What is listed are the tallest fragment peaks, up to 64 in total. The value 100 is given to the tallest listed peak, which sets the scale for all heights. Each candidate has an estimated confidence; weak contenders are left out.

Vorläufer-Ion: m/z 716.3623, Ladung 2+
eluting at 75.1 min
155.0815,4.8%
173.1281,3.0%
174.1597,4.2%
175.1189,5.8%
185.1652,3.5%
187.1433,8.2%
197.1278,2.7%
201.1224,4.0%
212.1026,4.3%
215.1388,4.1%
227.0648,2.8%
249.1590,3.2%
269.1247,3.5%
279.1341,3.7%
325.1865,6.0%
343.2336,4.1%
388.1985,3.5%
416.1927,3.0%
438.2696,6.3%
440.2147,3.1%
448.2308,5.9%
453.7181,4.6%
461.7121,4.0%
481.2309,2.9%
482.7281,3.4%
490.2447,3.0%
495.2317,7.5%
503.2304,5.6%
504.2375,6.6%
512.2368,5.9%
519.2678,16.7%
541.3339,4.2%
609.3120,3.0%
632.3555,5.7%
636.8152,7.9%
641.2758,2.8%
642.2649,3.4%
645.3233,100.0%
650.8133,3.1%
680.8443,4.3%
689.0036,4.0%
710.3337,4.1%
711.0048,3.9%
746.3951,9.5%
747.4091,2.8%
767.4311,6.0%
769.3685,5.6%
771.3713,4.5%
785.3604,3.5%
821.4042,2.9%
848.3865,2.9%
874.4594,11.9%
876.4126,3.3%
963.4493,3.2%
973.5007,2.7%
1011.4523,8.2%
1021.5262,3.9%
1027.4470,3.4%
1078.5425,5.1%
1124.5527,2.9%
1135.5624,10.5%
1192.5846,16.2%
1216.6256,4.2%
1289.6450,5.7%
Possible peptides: {"AAPGGGFQNIAC(+57.02)LR": 0.99}
Mods: carbamidomethylation on C12
Elemental formula: C61H98N20O18S
Matched intensity: 54%
Backbone bonds with an ion: 12 of 13
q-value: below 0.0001
From protein: tRNA (guanine-N(7)-)-methyltransferase (Mettl1, A0A9J7F300)
Location: 225-238
Organism: Cricetulus griseus
Order not fixed by the main ion series: C12-L13
Explained peaks:
y12++: 645.3233
y4: 519.2678
y11: 1192.5846
y7: 874.4594
y10: 1135.5624
y6: 746.3951
y12-NH3++: 636.8152
y3: 448.2308
y1: 175.1189
y5: 632.3555
y12: 1289.6450
y9: 1078.5425
internal-PG: 155.0815
y13++: 680.8443
internal-PGG: 212.1026
y8: 1021.5262
internal-PGGG: 269.1247
internal-PGGGF: 416.1927

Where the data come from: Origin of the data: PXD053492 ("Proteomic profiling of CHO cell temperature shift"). Sample organism: Cricetulus griseus. Conditions of this sample: strain: CHO-K1 (monoclonal antibody producing); material: cells; medium: SFM-II; treatment: temperature shift to 31 °C. enzyme=trypsin. Instrument = Orbitrap Eclipse; fragmentation = HCD.